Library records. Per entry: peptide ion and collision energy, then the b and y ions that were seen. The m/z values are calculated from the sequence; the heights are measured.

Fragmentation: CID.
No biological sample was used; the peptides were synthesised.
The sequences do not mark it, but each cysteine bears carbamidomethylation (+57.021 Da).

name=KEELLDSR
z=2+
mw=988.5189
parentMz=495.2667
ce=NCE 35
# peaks
Mz = 175.119 | h = 3 | annotation = y(1)
Mz = 245.635 | h = 4 | annotation = y(4)²⁺
Mz = 258.145 | h = 3 | annotation = b(2)
Mz = 262.151 | h = 100 | annotation = y(2)
Mz = 377.178 | h = 6 | annotation = y(3)
Mz = 387.187 | h = 3 | annotation = b(3)
Mz = 490.262 | h = 4 | annotation = y(4)
Mz = 603.346 | h = 14 | annotation = y(5)
Mz = 613.356 | h = 4 | annotation = b(5)
Mz = 728.383 | h = 94 | annotation = b(6)
Mz = 732.389 | h = 32 | annotation = y(6)
Mz = 861.431 | h = 51 | annotation = y(7)

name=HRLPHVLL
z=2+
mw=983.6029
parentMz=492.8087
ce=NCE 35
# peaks
Mz = 245.186 | h = 6 | annotation = y(2)
Mz = 294.167 | h = 5 | annotation = b(2)
Mz = 321.185 | h = 19 | annotation = b(5)²⁺
Mz = 344.254 | h = 2 | annotation = y(3)
Mz = 370.719 | h = 59 | annotation = b(6)²⁺
Mz = 407.251 | h = 4 | annotation = b(3)
Mz = 427.261 | h = 100 | annotation = b(7)²⁺
Mz = 481.313 | h = 2 | annotation = y(4)
Mz = 578.366 | h = 3 | annotation = y(5)
Mz = 641.363 | h = 11 | annotation = b(5)
Mz = 691.450 | h = 4 | annotation = y(6)
Mz = 740.431 | h = 6 | annotation = b(6)

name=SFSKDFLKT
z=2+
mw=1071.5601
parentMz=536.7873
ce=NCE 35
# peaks
Mz = 225.621 | h = 2 | annotation = b(4)²⁺
Mz = 235.108 | h = 15 | annotation = b(2)
Mz = 248.160 | h = 15 | annotation = y(2)
Mz = 322.140 | h = 5 | annotation = b(3)
Mz = 356.669 | h = 2 | annotation = b(6)²⁺
Mz = 361.245 | h = 15 | annotation = y(3)
Mz = 376.221 | h = 7 | annotation = y(6)²⁺
Mz = 413.211 | h = 9 | annotation = b(7)²⁺
Mz = 419.737 | h = 24 | annotation = y(7)²⁺
Mz = 450.235 | h = 4 | annotation = b(4)
Mz = 477.258 | h = 44 | annotation = b(8)²⁺
Mz = 493.271 | h = 14 | annotation = y(8)²⁺
Mz = 508.313 | h = 24 | annotation = y(4)
Mz = 565.262 | h = 17 | annotation = b(5)
Mz = 623.340 | h = 11 | annotation = y(5)
Mz = 712.330 | h = 17 | annotation = b(6)
Mz = 751.435 | h = 7 | annotation = y(6)
Mz = 825.414 | h = 100 | annotation = b(7)
Mz = 838.467 | h = 42 | annotation = y(7)
Mz = 953.509 | h = 14 | annotation = b(8)

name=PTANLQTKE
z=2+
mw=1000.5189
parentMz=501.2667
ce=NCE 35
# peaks
Mz = 148.060 | h = 6 | annotation = y(1)
Mz = 199.108 | h = 28 | annotation = b(2)
Mz = 270.145 | h = 6 | annotation = b(3)
Mz = 276.155 | h = 26 | annotation = y(2)
Mz = 309.676 | h = 1 | annotation = y(5)²⁺
Mz = 377.203 | h = 35 | annotation = y(3)
Mz = 384.188 | h = 19 | annotation = b(4)
Mz = 402.217 | h = 5 | annotation = y(7)²⁺
Mz = 427.740 | h = 18 | annotation = b(8)²⁺
Mz = 452.740 | h = 6 | annotation = y(8)²⁺
Mz = 497.272 | h = 1 | annotation = b(5)
Mz = 618.346 | h = 16 | annotation = y(5)
Mz = 625.330 | h = 38 | annotation = b(6)
Mz = 726.378 | h = 21 | annotation = b(7)
Mz = 732.389 | h = 36 | annotation = y(6)
Mz = 803.426 | h = 100 | annotation = y(7)
Mz = 854.473 | h = 25 | annotation = b(8)
Mz = 904.473 | h = 43 | annotation = y(8)

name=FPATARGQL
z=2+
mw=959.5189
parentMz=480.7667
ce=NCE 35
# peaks
Mz = 245.128 | h = 14 | annotation = b(2)
Mz = 260.160 | h = 1 | annotation = y(2)
Mz = 316.166 | h = 8 | annotation = b(3)
Mz = 317.182 | h = 2 | annotation = y(3)
Mz = 351.190 | h = 2 | annotation = b(7)²⁺
Mz = 358.706 | h = 3 | annotation = y(7)²⁺
Mz = 407.233 | h = 100 | annotation = y(8)²⁺
Mz = 415.219 | h = 15 | annotation = b(8)²⁺
Mz = 417.213 | h = 3 | annotation = b(4)
Mz = 473.283 | h = 3 | annotation = y(4)
Mz = 544.320 | h = 12 | annotation = y(5)
Mz = 644.352 | h = 3 | annotation = b(6)
Mz = 645.368 | h = 24 | annotation = y(6)
Mz = 701.373 | h = 1 | annotation = b(7)
Mz = 716.405 | h = 47 | annotation = y(7)
Mz = 813.458 | h = 7 | annotation = y(8)
Mz = 829.432 | h = 4 | annotation = b(8)

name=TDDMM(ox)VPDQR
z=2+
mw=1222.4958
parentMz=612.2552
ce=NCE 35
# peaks
Mz = 217.082 | h = 2 | annotation = b(2)
Mz = 303.178 | h = 21 | annotation = y(2)
Mz = 332.109 | h = 7 | annotation = b(3)
Mz = 418.204 | h = 2 | annotation = y(3)
Mz = 446.704 | h = 2 | annotation = y(7)²⁺
Mz = 463.149 | h = 3 | annotation = b(4)
Mz = 504.218 | h = 5 | annotation = y(8)²⁺
Mz = 515.257 | h = 100 | annotation = y(4)
Mz = 709.253 | h = 52 | annotation = b(6)
Mz = 761.361 | h = 12 | annotation = y(6)
Mz = 806.306 | h = 1 | annotation = b(7)
Mz = 892.402 | h = 4 | annotation = y(7)
Mz = 921.333 | h = 6 | annotation = b(8)
Mz = 1007.428 | h = 6 | annotation = y(8)
Mz = 1049.391 | h = 2 | annotation = b(9)

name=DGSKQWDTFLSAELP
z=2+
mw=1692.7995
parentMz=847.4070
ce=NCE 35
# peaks
Mz = 516.266 | h = 2 | annotation = y(5)
Mz = 629.350 | h = 2 | annotation = y(6)
Mz = 633.293 | h = 1 | annotation = b(11)²⁺
Mz = 668.812 | h = 2 | annotation = b(12)²⁺
Mz = 702.321 | h = 5 | annotation = b(6)
Mz = 733.333 | h = 46 | annotation = b(13)²⁺
Mz = 761.383 | h = 1 | annotation = y(13)²⁺
Mz = 776.419 | h = 13 | annotation = y(7)
Mz = 789.875 | h = 100 | annotation = b(14)²⁺
Mz = 817.348 | h = 4 | annotation = b(7)
Mz = 877.467 | h = 4 | annotation = y(8)
Mz = 918.395 | h = 2 | annotation = b(8)
Mz = 1065.464 | h = 4 | annotation = b(9)
Mz = 1178.573 | h = 10 | annotation = y(10)
Mz = 1265.580 | h = 4 | annotation = b(11)
Mz = 1336.617 | h = 2 | annotation = b(12)
Mz = 1465.659 | h = 5 | annotation = b(13)
Mz = 1578.743 | h = 3 | annotation = b(14)

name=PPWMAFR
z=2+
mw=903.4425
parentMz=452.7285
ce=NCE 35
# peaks
Mz = 175.119 | h = 3 | annotation = y(1)
Mz = 195.113 | h = 2 | annotation = b(2)
Mz = 322.187 | h = 2 | annotation = y(2)
Mz = 355.676 | h = 2 | annotation = y(5)²⁺
Mz = 381.192 | h = 3 | annotation = b(3)
Mz = 393.224 | h = 8 | annotation = y(3)
Mz = 404.202 | h = 100 | annotation = y(6)²⁺
Mz = 512.233 | h = 2 | annotation = b(4)
Mz = 524.265 | h = 19 | annotation = y(4)
Mz = 583.270 | h = 2 | annotation = b(5)
Mz = 710.344 | h = 19 | annotation = y(5)
Mz = 730.338 | h = 4 | annotation = b(6)
Mz = 807.397 | h = 25 | annotation = y(6)

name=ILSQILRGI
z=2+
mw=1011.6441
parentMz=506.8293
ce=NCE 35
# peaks
Mz = 189.123 | h = 6 | annotation = y(2)
Mz = 227.175 | h = 24 | annotation = b(2)
Mz = 314.207 | h = 5 | annotation = b(3)
Mz = 345.224 | h = 23 | annotation = y(3)
Mz = 393.745 | h = 12 | annotation = y(7)²⁺
Mz = 412.771 | h = 16 | annotation = b(7)²⁺
Mz = 441.282 | h = 13 | annotation = b(8)²⁺
Mz = 442.266 | h = 9 | annotation = b(4)
Mz = 450.287 | h = 4 | annotation = y(8)²⁺
Mz = 458.309 | h = 34 | annotation = y(4)
Mz = 555.350 | h = 17 | annotation = b(5)
Mz = 571.393 | h = 20 | annotation = y(5)
Mz = 668.434 | h = 10 | annotation = b(6)
Mz = 699.451 | h = 10 | annotation = y(6)
Mz = 786.483 | h = 100 | annotation = y(7)
Mz = 824.535 | h = 23 | annotation = b(7)
Mz = 881.557 | h = 7 | annotation = b(8)
Mz = 899.567 | h = 5 | annotation = y(8)